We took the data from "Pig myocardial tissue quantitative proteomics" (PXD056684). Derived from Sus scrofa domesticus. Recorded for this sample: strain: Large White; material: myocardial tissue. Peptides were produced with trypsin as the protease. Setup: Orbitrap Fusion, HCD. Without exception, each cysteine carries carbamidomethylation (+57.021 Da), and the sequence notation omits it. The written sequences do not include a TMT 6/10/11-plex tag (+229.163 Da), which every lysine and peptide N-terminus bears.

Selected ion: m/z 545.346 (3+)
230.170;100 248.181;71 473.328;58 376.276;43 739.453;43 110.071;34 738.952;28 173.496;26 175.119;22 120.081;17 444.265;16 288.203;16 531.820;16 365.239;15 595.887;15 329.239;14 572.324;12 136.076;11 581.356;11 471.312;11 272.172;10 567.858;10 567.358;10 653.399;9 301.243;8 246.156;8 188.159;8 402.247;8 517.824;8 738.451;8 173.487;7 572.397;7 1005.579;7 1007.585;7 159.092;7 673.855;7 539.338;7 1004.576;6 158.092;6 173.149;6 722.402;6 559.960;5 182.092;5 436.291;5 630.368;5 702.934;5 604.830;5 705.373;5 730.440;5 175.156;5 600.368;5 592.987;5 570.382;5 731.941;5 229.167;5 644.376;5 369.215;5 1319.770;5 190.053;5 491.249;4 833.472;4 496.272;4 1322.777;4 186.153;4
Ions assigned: 376.28 is y1+ +K; 473.33 is y2+ +P; 572.40 is y3+ +V; 595.89 is y6++ +FNK; 653.40 is y7++ +D; 329.24 is b1+ +V; 444.27 is b2+ +D; 705.37 is b4+ +FN; 531.82 is b5++ +K; 581.36 is b6++ +V; 301.24 is a1+; 539.34 is precursor-H2O+++; 120.08 is F immonium; 230.17 is cleaved tag
Possible sequences:
1) VDFNKVPK	0.99
PTMs: only the fixed ones
Molecular formula: C68[13C]12H131N14[15N]3O18
Calculated monoisotopic mass: 1633.0172 Da
Matched intensity: 38%
Source protein: Acetyl-CoA acetyltransferase, mitochondrial (ACAT1, A0A4X1UYA3)
Position in protein: 306-313
Species: Sus scrofa